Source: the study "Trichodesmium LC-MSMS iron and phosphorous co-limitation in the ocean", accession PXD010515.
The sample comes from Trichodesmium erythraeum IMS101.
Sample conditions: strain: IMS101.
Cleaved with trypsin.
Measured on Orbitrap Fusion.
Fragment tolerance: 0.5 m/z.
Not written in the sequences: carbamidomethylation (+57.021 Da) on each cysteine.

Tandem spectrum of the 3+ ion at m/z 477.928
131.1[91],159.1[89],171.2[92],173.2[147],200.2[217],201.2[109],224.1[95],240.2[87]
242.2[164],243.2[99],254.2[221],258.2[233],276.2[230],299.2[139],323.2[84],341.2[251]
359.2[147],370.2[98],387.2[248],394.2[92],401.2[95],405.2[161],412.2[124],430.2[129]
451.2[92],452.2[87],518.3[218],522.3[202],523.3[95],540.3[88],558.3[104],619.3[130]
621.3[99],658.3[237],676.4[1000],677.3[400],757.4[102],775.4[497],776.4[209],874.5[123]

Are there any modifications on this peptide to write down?
Negative.

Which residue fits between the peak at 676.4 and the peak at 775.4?
Gap of 99.0 observed, consistent with residue mass 99.1 for valine (V).

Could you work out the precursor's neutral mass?
Taking the proton mass 1.00728 off the m/z and then multiplying by 3 gives 1430.762 Da.

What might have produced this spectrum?
ASTVAQVVGTLEEK (prob. 0.99)

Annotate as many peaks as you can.
b2 = 159.1, b3-H2O = 242.2, y2 = 276.2, b4-H2O = 341.2, b4 = 359.2, y3-H2O = 387.2, y3 = 405.2, b5-H2O = 412.2, b5 = 430.2, y4 = 518.3, b6-H2O = 540.3, b6 = 558.3, y5 = 619.3, y6-H2O = 658.3, y6 = 676.4, y6 M+1 = 677.3, y7-H2O = 757.4, y7 = 775.4, y7 M+1 = 776.4, y8 = 874.5

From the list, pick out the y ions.
y2, y3, y4, y5, y6, y7 and y8.